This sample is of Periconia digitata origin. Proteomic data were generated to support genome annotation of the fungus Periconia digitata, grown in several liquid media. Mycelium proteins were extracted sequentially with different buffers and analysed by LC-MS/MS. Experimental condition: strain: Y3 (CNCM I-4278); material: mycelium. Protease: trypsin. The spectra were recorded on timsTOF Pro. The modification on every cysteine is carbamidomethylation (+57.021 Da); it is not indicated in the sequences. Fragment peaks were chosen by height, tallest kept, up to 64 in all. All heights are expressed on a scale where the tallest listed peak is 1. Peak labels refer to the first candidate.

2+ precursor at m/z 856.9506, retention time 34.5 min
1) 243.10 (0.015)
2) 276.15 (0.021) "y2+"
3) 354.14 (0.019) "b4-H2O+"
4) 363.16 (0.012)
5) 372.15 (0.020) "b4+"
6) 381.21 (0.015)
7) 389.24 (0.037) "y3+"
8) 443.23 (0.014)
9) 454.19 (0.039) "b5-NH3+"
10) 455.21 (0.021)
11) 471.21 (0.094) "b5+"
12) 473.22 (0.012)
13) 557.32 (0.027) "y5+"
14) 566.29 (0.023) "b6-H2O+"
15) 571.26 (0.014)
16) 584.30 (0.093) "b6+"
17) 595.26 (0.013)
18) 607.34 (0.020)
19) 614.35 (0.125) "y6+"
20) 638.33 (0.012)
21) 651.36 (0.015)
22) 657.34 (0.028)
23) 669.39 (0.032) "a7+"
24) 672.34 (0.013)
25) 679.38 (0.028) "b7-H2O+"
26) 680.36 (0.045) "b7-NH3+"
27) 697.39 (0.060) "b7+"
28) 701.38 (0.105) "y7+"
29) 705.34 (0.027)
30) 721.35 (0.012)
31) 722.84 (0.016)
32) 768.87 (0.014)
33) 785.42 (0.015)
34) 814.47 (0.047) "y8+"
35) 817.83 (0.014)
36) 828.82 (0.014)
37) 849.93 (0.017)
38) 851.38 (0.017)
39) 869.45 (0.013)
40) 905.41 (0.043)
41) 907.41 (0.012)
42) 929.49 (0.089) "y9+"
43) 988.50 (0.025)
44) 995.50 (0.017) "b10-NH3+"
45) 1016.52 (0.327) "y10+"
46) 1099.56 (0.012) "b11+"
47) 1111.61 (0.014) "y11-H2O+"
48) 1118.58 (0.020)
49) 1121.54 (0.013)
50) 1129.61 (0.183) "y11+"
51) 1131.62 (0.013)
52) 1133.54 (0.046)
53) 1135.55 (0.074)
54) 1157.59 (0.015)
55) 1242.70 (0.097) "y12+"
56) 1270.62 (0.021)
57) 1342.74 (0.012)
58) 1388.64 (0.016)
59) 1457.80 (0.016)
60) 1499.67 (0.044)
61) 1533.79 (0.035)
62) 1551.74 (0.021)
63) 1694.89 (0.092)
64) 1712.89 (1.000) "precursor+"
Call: EGANVLLSDISGPALEK
Confidence in the match: very strong
Molecular formula: C74H125N19O27 | Precursor error: -7.3 ppm | Explained intensity: 74% | Backbone bonds with an ion: 11 of 16 | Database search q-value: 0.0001 | Species: Periconia digitata